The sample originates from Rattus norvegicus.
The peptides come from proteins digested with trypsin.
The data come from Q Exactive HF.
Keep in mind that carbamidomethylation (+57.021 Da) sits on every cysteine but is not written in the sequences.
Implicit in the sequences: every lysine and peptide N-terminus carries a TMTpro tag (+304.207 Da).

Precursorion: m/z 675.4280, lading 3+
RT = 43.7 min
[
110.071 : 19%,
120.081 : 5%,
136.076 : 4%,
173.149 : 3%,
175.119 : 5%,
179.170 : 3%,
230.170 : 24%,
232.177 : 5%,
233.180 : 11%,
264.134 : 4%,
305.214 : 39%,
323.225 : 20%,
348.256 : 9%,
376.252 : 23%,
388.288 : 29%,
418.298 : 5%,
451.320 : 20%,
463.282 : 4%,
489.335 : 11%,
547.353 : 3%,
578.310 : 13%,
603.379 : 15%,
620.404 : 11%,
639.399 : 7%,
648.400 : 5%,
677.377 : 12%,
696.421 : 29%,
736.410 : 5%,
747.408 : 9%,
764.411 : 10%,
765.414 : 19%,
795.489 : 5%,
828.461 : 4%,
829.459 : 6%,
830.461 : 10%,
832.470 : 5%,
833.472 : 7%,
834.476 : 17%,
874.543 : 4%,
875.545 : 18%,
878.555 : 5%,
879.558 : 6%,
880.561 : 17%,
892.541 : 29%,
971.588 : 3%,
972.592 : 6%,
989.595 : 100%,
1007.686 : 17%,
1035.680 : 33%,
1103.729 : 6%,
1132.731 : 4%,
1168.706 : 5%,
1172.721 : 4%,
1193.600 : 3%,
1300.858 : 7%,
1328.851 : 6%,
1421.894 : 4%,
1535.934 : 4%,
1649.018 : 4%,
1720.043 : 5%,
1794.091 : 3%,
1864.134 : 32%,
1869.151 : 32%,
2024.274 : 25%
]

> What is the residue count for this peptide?
Number of residues: 11.

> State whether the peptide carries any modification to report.
Negative.

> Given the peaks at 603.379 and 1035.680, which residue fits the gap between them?
Observed 432.301, residue mass 432.302, matched to lysine (K) with a TMTpro tag.

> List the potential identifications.
AINKPPVGSTK
Confidence: 99%
Could also be: none found

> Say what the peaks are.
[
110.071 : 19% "?",
120.081 : 5% "?",
136.076 : 4% "?",
173.149 : 3% "?",
175.119 : 5% "?",
179.170 : 3% "?",
230.170 : 24% "?",
232.177 : 5% "?",
233.180 : 11% "?",
264.134 : 4% "?",
305.214 : 39% "tag ion",
323.225 : 20% "?",
348.256 : 9% "a1",
376.252 : 23% "b1",
388.288 : 29% "?",
418.298 : 5% "?",
451.320 : 20% "y1",
463.282 : 4% "?",
489.335 : 11% "b2",
547.353 : 3% "?",
578.310 : 13% "?",
603.379 : 15% "b3",
620.404 : 11% "?",
639.399 : 7% "y3",
648.400 : 5% "?",
677.377 : 12% "?",
696.421 : 29% "y4",
736.410 : 5% "?",
747.408 : 9% "?",
764.411 : 10% "?",
765.414 : 19% "?",
795.489 : 5% "y5",
828.461 : 4% "?",
829.459 : 6% "?",
830.461 : 10% "?",
832.470 : 5% "?",
833.472 : 7% "?",
834.476 : 17% "?",
874.543 : 4% "?",
875.545 : 18% "?",
878.555 : 5% "?",
879.558 : 6% "?",
880.561 : 17% "?",
892.541 : 29% "y6",
971.588 : 3% "y7-18",
972.592 : 6% "?",
989.595 : 100% "y7",
1007.686 : 17% "a4",
1035.680 : 33% "b4",
1103.729 : 6% "?",
1132.731 : 4% "b5",
1168.706 : 5% "?",
1172.721 : 4% "?",
1193.600 : 3% "?",
1300.858 : 7% "a7",
1328.851 : 6% "b7",
1421.894 : 4% "y8",
1535.934 : 4% "y9",
1649.018 : 4% "y10",
1720.043 : 5% "?",
1794.091 : 3% "?",
1864.134 : 32% "?",
1869.151 : 32% "?",
2024.274 : 25% "parent"
]

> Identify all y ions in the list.
y1, y3, y4, y5, y6, y7, y8, y9 and y10.

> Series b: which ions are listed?
b1, b2, b3, b4, b5 and b7.